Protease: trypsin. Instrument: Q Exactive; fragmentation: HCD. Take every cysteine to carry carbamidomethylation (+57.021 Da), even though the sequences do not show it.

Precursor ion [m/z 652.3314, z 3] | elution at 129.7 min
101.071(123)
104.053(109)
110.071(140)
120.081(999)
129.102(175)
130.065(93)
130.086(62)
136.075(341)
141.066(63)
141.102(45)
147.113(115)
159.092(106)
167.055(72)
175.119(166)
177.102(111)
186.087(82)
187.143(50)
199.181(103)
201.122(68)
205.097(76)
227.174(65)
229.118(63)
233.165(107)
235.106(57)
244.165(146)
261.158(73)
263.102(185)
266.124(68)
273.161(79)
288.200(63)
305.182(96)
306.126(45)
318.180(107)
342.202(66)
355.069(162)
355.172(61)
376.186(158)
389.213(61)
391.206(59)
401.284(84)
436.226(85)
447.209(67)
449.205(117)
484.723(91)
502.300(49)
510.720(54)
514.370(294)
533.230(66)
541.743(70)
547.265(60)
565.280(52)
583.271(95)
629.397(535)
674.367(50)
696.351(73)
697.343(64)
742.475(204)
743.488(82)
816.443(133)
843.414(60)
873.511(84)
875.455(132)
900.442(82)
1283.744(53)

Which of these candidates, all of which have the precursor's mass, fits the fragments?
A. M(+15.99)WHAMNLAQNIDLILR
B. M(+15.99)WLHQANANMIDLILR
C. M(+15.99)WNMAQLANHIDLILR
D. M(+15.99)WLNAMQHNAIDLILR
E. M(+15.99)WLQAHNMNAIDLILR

Option: B; peptide: M(+15.99)WLHQANANMIDLILR.

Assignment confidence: 90%
Peak labels: 101.07 is immonium Q | 104.05 is immonium M | 110.07 is immonium H | 159.09 is immonium W | 175.12 is y1 | 288.20 is y2 | 306.13 is a2 | 342.20 is internal IDL | 401.28 is y3 | 447.21 is b3 | 449.21 is b7^2 | 484.72 is b8^2 | 514.37 is y4 | 533.23 is b9-NH3^2 | 541.74 is b9^2 | 629.40 is y5 | 742.48 is y6 | 873.51 is y7